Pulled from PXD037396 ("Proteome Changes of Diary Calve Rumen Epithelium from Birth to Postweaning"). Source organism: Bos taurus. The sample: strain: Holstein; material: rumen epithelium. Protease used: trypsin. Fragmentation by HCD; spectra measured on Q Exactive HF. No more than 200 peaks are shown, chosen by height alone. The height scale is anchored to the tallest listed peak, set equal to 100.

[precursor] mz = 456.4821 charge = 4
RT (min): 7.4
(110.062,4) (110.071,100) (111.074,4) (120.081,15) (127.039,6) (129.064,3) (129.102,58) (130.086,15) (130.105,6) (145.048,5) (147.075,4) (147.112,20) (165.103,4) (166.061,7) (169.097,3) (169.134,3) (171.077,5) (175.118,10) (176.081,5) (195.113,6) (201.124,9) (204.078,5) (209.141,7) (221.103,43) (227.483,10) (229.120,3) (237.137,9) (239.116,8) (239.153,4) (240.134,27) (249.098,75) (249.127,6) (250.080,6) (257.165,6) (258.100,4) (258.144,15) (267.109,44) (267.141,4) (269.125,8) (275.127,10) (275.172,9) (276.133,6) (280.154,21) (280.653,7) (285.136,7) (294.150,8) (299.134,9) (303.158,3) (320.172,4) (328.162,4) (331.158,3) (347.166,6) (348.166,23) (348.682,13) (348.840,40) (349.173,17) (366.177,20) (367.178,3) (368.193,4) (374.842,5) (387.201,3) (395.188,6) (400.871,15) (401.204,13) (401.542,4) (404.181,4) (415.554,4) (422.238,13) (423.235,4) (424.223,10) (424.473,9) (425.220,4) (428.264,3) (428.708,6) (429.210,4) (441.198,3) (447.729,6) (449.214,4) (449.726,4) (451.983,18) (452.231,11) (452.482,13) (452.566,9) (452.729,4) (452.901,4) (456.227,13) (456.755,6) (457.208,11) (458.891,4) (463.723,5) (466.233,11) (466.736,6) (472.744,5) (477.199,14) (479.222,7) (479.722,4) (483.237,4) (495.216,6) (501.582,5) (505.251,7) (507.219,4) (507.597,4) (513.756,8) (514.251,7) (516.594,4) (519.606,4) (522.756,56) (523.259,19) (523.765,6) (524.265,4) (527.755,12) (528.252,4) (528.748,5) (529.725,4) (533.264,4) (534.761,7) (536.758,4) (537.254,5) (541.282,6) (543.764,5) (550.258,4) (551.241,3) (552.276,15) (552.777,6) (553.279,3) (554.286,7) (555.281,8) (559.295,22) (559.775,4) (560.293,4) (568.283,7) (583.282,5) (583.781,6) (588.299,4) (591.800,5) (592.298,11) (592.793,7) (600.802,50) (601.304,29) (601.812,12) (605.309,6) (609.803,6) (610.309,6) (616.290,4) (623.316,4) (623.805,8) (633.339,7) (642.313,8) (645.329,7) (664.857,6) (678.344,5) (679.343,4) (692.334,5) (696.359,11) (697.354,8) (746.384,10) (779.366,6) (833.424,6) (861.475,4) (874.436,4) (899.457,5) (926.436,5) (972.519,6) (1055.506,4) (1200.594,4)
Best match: EHVEKPGNVHHHFQK, very strong
Monoisotopic mass: 1821.9023 Da
Intensity explained: 54%
Cleavages seen: 12 of 14
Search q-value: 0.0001
Observed mass: 1821.899 Da
Matched peaks:
| m/z | ion |
|---|---|
| 110.071 | immonium H |
| 111.074 | immonium H isotope |
| 120.081 | immonium F |
| 129.102 | y1-H2O |
| 130.086 | y1-NH3 |
| 130.105 | y1-H2O isotope |
| 147.112 | y1 |
| 239.116 | a2 |
| 249.098 | b2-H2O |
| 258.144 | y2-NH3 |
| 267.109 | b2 |
| 269.125 | PGN internal |
| 275.127 | HH internal |
| 275.172 | y2 |
| 276.133 | FQ internal |
| 280.154 | y4(2+) |
| 280.653 | y4(2+) isotope |
| 285.136 | HF internal |
| 303.158 | b5-H2O(2+) |
| 348.166 | b3-H2O |
| 348.682 | y5(2+) |
| 366.177 | b3 |
| 367.178 | b3 isotope |
| 368.193 | PGNV internal |
| 400.871 | y10(3+) |
| 401.204 | y10(3+) isotope |
| 401.542 | y10(3+) 2nd isotope |
| 422.238 | y3 |
| 424.223 | y14(4+) |
| 424.473 | y14(4+) isotope |
| 451.983 | p-H2O(4+) |
| 452.231 | p-NH3(4+) |
| 452.482 | p-NH3(4+) isotope |
| 452.729 | p-NH3(4+) 2nd isotope |
| 477.199 | b4-H2O |
| 495.216 | b4 |
| 505.251 | PGNVH internal |
| 519.606 | y13(3+) |
| 541.282 | y4-H2O |
| 543.764 | y9-NH3(2+) |
| 552.276 | y9(2+) |
| 552.777 | y9(2+) isotope |
| 553.279 | y9(2+) 2nd isotope |
| 555.281 | b10-H2O(2+) |
| 559.295 | y4 |
| 560.293 | y4 isotope |
| 592.298 | y10-NH3(2+) |
| 600.802 | y10(2+) |
| 601.304 | y10(2+) isotope |
| 601.812 | y10(2+) 2nd isotope |
| 605.309 | b5-H2O |
| 623.316 | b5 |
| 623.805 | b11-H2O(2+) |
| 642.313 | PGNVHH internal |
| 664.857 | y11(2+) |
| 692.334 | b12-H2O(2+) |
| 696.359 | y5 |
| 833.424 | y6 |
| 1200.594 | y10 |